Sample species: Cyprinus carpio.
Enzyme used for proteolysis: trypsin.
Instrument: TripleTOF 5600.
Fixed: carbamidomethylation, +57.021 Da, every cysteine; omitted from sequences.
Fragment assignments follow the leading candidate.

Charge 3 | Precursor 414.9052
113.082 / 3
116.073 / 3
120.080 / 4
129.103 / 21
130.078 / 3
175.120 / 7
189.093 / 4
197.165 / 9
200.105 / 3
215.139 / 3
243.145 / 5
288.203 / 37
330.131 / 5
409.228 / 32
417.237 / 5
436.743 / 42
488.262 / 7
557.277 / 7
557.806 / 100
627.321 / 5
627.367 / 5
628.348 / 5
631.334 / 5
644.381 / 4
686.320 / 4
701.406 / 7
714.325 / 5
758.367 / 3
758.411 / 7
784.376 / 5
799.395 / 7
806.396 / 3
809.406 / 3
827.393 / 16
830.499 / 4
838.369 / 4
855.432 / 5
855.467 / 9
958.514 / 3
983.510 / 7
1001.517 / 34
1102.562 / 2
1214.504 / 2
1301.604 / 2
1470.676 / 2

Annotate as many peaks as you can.
113.08: b_2-17(2+) | 175.12: y_1 | 288.20: y_2 | 409.23: parent-17(3+) | 436.74: y_7(2+) | 557.81: y_9(2+) | 644.38: y_5 | 983.51: y_8-18 | 1001.52: y_8

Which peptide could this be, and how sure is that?
KIEPMRAELR [near certain]